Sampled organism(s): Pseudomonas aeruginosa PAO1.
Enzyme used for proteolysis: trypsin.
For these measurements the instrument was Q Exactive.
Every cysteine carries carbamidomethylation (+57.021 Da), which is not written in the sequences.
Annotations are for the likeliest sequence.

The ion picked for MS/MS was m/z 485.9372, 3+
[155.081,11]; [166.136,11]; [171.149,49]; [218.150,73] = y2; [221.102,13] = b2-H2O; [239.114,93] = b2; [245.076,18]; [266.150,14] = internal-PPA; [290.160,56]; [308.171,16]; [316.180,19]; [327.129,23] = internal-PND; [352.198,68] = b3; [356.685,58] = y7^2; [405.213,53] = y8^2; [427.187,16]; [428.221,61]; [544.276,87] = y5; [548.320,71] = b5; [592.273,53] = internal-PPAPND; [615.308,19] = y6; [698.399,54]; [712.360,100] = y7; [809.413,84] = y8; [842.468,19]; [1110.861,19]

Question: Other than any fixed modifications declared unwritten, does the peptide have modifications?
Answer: No modification to report.

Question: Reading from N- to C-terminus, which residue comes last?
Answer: K = lysine.

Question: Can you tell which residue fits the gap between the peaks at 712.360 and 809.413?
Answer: The step is 97.053; proline (P) has residue mass 97.053 and matches it.

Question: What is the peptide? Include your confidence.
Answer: HTLPVVPPAPNDAK (prob. 99%)

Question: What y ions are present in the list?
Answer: y2, y5, y6, y7 and y8.

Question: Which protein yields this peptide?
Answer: Probable outer membrane protein (PA4974, Q9HUJ1), residues 229 to 242.

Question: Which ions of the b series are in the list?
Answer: b2, b3 and b5.

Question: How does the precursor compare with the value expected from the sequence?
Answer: A theoretical m/z of 485.9367 puts the error at +1.1 ppm.